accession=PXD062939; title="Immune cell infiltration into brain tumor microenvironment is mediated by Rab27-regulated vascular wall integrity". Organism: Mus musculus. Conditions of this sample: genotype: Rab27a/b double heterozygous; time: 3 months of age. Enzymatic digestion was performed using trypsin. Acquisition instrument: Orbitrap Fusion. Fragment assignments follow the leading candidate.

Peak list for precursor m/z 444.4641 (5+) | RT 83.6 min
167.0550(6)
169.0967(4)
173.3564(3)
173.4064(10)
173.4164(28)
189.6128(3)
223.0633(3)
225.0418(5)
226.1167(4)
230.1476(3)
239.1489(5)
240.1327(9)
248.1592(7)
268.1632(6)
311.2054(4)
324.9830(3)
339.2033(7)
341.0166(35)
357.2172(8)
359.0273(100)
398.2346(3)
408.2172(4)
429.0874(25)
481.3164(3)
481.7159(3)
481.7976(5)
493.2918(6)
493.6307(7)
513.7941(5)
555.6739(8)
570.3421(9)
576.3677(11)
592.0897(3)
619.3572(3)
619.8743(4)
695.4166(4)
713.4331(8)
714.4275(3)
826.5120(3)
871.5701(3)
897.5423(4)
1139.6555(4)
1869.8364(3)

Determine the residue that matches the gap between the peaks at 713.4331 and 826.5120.
Between the peaks lies a gap of 113.0789, matching leucine or isoleucine (L/I), for which the residue mass is 113.0841.

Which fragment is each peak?
248.1592	y_2
576.3677	y_5
713.4331	y_6
357.2172	y_6++
826.5120	y_7
897.5423	y_8
513.7941	y_9++
1139.6555	y_10
570.3421	y_10++
619.8743	y_11++
555.6739	y_15+++
268.1632	b_3
339.2033	b_4
230.1476	y_2-H2O
695.4166	y_6-H2O
408.2172	b_5-H2O
311.2054	a_4
226.1167	int GPA

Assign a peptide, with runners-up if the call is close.
1) IGPASQGLQKVLEALHSIKTK - 0.99

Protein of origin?
Carbonic anhydrase 2 (Ca2, P00920), residues 149 to 169.

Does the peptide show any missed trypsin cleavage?
2, after K10 and K19.

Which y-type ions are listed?
y2, y5, y6, y7, y8, y9, y10, y11 and y15.

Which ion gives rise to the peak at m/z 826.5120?
The annotation at m/z 826.5120 is y_7, which stands for the last 7 residues (LHSIKTK), charge 1+.